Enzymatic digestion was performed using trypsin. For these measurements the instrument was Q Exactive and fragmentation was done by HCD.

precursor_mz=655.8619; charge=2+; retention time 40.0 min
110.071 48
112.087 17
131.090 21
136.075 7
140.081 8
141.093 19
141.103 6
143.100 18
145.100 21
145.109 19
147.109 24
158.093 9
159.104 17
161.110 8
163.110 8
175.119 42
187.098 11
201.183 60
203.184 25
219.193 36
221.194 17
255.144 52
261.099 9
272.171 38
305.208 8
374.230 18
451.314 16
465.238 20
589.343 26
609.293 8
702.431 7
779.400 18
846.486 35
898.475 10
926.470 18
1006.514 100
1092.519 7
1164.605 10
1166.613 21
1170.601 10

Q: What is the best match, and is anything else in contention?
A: {"(itraq8)-C(cam)GSLGFLPR": "very strong, 99%"}

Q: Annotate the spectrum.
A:
255.14  y2-NH3
175.12  y1
272.17  y2
846.49  y8
589.34  y5
465.24  b1
779.40  b5
926.47  b6
112.09  imm(R-NH3)
898.48  a6
158.09  y1-NH3
609.29  b3
702.43  y6

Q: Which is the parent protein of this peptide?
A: 60S ribosomal protein L3 (PCOR1329_LOCUS8019, A0ABN9Q1V9, Prorocentrum cordatum), residues 11 to 19.

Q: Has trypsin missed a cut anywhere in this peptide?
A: No missed cleavages.

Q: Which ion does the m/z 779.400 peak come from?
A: mz=779.400; ion=b5; description=the first 5 residues (CGSLG), charge 1+

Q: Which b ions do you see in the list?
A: b1, b3, b5 and b6.